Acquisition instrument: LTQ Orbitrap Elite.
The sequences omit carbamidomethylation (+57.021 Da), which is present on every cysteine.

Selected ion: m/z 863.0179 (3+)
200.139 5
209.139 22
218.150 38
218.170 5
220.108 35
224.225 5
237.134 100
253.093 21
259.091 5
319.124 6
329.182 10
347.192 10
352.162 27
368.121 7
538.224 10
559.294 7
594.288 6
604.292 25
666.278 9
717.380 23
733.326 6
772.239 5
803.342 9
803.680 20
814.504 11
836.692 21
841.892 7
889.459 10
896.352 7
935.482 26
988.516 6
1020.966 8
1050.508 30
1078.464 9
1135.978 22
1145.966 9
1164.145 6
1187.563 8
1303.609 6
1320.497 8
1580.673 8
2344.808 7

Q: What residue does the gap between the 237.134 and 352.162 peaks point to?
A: The gap comes to 115.028. The residue that fits is aspartate (D), residue mass 115.027.

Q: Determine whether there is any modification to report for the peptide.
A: Yes. Present: phosphorylation on Y10.

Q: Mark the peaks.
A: 218.15 y2 +AK; 347.19 y3 +E; 604.29 y6 +GAE; 717.38 y7 +L; 935.48 y9 +AF; 1050.51 y10 +D; 1187.56 y11 +H; 594.29 y11^2; 237.13 b2 +VH; 352.16 b3 +D; 538.22 b5 +DA; 666.28 b6 +Q; 200.14 y2-H2O; 329.18 y3-H2O; 209.14 a2; 253.09 int(HD); 259.09 int(EE); 368.12 int(HDD)

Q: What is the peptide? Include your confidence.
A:
* VHDDAQNFDY[Phospho]DHDAFLGAEEAK (confidence 99%)

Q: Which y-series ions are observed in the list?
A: y2, y3, y6, y7, y9, y10 and y11.

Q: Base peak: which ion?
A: The peak at m/z 237.134 is the ion b2, which here means the first 2 residues (VH), charge 1+.

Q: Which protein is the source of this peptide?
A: Calumenin (calu, Q28BT4), residues 38 to 59.

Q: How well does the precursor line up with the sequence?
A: Taking 863.0185 as the calculated m/z, the error equals -0.7 ppm.